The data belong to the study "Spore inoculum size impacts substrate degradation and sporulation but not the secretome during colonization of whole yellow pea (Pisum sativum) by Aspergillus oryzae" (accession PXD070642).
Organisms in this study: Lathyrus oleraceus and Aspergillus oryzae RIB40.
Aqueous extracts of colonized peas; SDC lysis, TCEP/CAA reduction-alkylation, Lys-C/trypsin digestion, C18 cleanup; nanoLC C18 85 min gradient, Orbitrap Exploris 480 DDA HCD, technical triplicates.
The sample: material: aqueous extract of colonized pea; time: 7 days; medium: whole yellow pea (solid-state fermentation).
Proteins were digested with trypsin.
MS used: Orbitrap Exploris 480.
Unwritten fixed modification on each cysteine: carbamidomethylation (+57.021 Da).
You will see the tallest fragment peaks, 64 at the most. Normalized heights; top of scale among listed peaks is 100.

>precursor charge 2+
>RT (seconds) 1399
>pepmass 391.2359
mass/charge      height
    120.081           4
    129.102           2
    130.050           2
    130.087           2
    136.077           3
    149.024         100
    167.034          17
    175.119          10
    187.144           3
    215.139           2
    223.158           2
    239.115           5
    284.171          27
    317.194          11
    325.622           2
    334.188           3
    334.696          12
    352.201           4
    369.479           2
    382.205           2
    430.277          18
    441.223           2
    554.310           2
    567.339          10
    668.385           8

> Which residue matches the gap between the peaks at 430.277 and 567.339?
Spacing 137.062 -> histidine (H), residue mass 137.059.

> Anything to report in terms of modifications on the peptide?
Modifications to report: none.

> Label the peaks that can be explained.
y1+ +R = 175.12; y3+ +AA = 317.19; y4+ +I = 430.28; y5+ +H = 567.34; y5++ = 284.17; y6+ +T = 668.39; y6++ = 334.70; b2+ +IT = 215.14; b3+ +H = 352.20; b3-H2O+ = 334.19; a2+ = 187.14; int. TH = 239.12

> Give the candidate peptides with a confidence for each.
ITHIAAR (0.99)